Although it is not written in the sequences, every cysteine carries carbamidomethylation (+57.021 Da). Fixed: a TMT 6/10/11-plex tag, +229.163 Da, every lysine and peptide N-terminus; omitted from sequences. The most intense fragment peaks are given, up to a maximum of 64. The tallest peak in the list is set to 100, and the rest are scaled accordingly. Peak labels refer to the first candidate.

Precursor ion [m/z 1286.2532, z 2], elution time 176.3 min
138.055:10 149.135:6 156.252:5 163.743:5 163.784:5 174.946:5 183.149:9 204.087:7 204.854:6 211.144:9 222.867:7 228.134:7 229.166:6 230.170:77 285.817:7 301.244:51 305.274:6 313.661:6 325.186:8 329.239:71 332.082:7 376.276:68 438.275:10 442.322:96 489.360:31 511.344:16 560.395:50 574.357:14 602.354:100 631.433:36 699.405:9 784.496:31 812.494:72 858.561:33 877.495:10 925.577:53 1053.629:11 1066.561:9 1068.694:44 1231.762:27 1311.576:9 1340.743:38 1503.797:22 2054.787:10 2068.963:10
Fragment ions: 376.276 = y1; 489.360 = y2; 560.395 = y3; 631.433 = y4; 858.561 = y6; 1068.694 = y8; 1231.762 = y9; 329.239 = b1; 442.322 = b2; 602.354 = b3; 699.405 = b4; 812.494 = b5; 925.577 = b6; 1053.629 = b7; 1340.743 = b10; 1503.797 = b11; 301.244 = a1; 574.357 = a3; 784.496 = a5; 183.149 = internal PI-CO; 211.144 = internal PI; 228.134 = internal IN; 325.186 = internal PIN; 230.170 = intact tag
Peptide candidates:
* VLCPIIQTADYPINLAAIK (confident)
Modifications: only the fixed ones
Formula: C113[13C]8H201N25[15N]2O31S
Mass error: +0.3 ppm
Matched intensity: 86%
Cleavages seen: 14 of 18
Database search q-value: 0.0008
Order not fixed by the main ion series: T8-D10, P12-I13, N14-L15

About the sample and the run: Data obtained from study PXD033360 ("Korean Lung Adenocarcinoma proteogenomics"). The sample under study is from Homo sapiens. Recorded for this sample: material: lung tissue; clinical group: never-smoker lung adenocarcinoma without EGFR or ALK alteration; extract: tryptic peptides, high-pH reversed-phase fraction, global proteome; fraction: 23. Proteolysis: trypsin. Fragmentation was carried out by HCD, with Q Exactive as the instrument.